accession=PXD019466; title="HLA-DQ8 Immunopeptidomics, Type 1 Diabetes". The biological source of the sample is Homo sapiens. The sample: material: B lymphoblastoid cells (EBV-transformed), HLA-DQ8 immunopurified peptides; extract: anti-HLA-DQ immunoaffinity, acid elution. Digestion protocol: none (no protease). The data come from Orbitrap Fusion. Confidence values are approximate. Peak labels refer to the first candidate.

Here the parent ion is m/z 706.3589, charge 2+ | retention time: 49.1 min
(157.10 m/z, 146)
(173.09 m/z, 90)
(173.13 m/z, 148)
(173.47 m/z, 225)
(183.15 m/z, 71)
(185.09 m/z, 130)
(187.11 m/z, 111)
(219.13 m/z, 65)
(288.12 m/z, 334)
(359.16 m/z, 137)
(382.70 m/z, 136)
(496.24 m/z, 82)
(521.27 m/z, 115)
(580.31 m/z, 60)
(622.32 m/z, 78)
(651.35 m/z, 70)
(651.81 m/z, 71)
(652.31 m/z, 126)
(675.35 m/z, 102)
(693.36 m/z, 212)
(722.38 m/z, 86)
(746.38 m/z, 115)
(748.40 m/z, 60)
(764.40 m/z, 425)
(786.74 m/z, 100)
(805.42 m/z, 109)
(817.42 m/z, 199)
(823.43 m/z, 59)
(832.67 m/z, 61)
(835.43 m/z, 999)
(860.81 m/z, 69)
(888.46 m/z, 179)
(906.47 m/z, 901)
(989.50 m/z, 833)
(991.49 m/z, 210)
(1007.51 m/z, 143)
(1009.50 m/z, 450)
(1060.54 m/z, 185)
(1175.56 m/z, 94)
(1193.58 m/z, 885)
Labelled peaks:
157.10,a2
173.09,internal-AT
185.09,b2
219.13,y2
288.12,internal-TAD
359.16,internal-ATAD
521.27,b6
622.32,b7
675.35,b8-H2O
693.36,b8
746.38,b9-H2O
764.40,b9
817.42,b10-H2O
835.43,b10
888.46,b11-H2O
906.47,b11
989.50,b12-H2O
1007.51,b12
1060.54,b13-H2O
1193.58,b14
Peptide call: SPPPAATAAAATADVT [very high]
Molecular formula: C60H98N16O23
Monoisotopic mass: 1410.6991 Da
Backbone bonds with an ion: 9 of 15
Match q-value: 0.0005
Observed mass: 1410.703 Da
Order taken from the database: S1-P2, P3-A6, A13-D14, V15-T16